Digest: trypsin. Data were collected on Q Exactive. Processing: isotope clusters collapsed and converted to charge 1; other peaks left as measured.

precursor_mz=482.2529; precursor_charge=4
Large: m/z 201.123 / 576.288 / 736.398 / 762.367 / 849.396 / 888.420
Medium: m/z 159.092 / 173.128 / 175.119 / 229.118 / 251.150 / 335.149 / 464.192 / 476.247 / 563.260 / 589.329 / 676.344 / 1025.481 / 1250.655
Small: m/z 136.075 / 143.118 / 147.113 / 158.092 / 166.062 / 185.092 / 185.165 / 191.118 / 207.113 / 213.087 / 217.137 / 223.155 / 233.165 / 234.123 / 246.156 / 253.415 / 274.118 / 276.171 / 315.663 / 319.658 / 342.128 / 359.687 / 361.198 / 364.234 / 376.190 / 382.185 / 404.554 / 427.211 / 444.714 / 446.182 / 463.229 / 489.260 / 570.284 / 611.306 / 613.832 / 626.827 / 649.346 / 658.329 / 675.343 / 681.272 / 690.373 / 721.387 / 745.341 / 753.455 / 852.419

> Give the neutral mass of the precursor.
First m/z − 1.00728, then × 4: 1924.982 Da.

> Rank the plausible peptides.
1. FKVDNAILHPDIVEC(cam)R (confidence 99%)

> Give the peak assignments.
888.420 = y7+; 464.192 = y3+; 335.149 = y2+; 1250.655 = b11+; 676.344 = y5+; 175.119 = y1+; 1025.481 = y8+; 563.260 = y4+; 364.234 = internal ILH; 675.343 = b6+; 276.171 = b2+; 446.182 = y3-H2O+; 158.092 = y1-NH3+; 463.229 = internal LHPD; 444.714 = y7++

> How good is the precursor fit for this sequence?
theoretical_mz=482.2530; error=-0.2 ppm.

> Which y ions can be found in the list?
y1, y2, y3, y4, y5, y7 and y8.